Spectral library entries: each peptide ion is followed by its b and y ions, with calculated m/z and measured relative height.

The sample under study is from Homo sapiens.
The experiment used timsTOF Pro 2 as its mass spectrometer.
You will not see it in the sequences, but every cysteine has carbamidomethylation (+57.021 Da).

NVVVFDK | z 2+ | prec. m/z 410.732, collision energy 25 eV
262.140 338 y2
313.187 310 b3
409.208 347 y3
508.277 540 y4
559.324 522 b5
607.345 999 y5
706.413 329 y6

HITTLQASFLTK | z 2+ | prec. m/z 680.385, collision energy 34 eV
251.150 533 b2
361.245 663 y3
453.246 250 b4
508.313 461 y4
566.330 629 b5
595.345 106 y5
666.382 245 y6
694.388 432 b6
765.425 423 b7
794.441 370 y7
852.457 389 b8
907.525 399 y8
999.526 255 b9
1008.572 399 y9
1109.620 999 y10
1112.610 514 b10
1213.658 202 b11
1222.704 96 y11

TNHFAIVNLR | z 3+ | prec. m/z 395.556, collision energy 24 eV
353.157 871 b3
402.246 628 y3
500.225 757 b4
501.314 999 y4
571.262 500 b5
614.398 635 y5
684.346 457 b6

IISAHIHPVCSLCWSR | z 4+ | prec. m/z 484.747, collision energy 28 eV
262.151 239 y2
314.207 267 b3
435.253 393 b8^2+
448.230 421 y3
484.787 587 b9^2+
522.303 119 b5
534.242 377 y8^2+
564.803 311 b10^2+
608.261 999 y4
608.319 151 b11^2+
635.388 182 b6
721.345 493 y5
772.446 226 b7
776.369 276 y12^2+
808.377 163 y6
968.408 126 y7
968.568 113 b9
1067.476 299 y8
1164.529 283 y9

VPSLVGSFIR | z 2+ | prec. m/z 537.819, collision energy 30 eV
284.160 289 b3
397.245 582 b4
435.271 435 y3
496.313 408 b5
522.303 261 y4
553.334 325 b6
579.325 578 y5
640.366 325 b7
678.393 742 y6
791.477 568 y7
878.509 999 y8
975.562 339 y9

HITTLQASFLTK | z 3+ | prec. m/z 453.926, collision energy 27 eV
248.160 591 y2
251.150 502 b2
298.176 502 y5^2+
361.245 479 y3
426.732 999 b8^2+
453.246 426 b4
508.313 520 y4
566.330 727 b5
595.345 579 y5
666.382 443 y6
694.388 290 b6
794.441 485 y7

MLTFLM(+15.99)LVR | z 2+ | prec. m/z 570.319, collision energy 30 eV
245.132 781 b2
387.271 628 y3
493.248 423 b4
534.307 596 y4
647.391 768 y5
794.459 544 y6
895.507 999 y7
1008.591 429 y8

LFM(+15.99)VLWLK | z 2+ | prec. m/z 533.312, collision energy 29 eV
260.197 740 y2
261.160 164 b2
408.195 844 b3
446.276 836 y3
559.360 818 y4
620.348 758 b5
658.429 999 y5
805.464 982 y6
806.427 646 b6
952.532 310 y7

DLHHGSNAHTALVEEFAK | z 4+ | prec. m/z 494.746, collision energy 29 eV
365.218 479 y3
366.177 283 b3
416.688 647 b8^2+
485.218 664 b9^2+
494.261 306 y4
503.236 450 b4
535.742 733 b10^2+
571.260 999 b11^2+
623.304 497 y5
627.802 693 b12^2+
722.372 531 y6
741.858 364 b14^2+
761.333 479 b7
832.370 335 b8
835.456 399 y7
906.493 335 y8
1007.541 156 y9

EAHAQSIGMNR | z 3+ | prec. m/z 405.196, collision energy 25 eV
289.162 562 y2
338.146 663 b3
409.183 697 b4
420.202 722 y3
477.224 999 y4
624.274 537 b6
677.340 613 y6
737.358 537 b7
794.379 596 b8